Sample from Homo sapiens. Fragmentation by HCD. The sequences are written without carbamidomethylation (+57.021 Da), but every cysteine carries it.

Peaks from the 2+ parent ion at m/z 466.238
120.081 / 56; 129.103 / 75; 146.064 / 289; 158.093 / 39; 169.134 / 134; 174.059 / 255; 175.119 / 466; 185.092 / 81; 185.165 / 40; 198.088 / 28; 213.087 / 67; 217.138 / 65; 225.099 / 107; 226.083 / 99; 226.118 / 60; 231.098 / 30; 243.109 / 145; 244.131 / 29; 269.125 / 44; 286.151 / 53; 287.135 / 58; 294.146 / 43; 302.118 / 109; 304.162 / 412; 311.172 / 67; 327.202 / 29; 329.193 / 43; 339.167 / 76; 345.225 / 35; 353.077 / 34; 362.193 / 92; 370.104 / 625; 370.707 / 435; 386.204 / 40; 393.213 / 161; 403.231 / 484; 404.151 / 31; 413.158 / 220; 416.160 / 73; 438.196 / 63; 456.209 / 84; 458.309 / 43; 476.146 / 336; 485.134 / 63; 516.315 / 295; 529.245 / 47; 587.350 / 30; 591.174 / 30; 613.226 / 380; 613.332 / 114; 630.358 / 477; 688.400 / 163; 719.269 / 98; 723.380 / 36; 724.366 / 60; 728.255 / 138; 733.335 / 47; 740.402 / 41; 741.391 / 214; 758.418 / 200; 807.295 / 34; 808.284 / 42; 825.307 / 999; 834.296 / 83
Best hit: [Acetyl]-MQNLVER
Confidence: 0.99
Monoisotopic mass: 930.4593 Da | Explained intensity: 46% | Bonds covered: 6 of 6 | Protein: Adenylyl cyclase-associated protein 1 (CAP1, Q01518) | Residues: 4-10 | Stretches of unproven order: none
Labelled peaks: 146.064: a1, 158.093: y1-NH3, 174.059: b1, 175.119: y1, 243.109: int QN, 286.151: y2-H2O, 287.135: y2-NH3, 302.118: b2, 304.162: y2, 327.202: int NLV, 370.707: y6-H2O++, 386.204: y3-NH3, 403.231: y3, 416.160: b3, 516.315: y4, 529.245: b4, 613.332: y5-NH3, 630.358: y5, 740.402: y6-H2O, 741.391: y6-NH3, 758.418: y6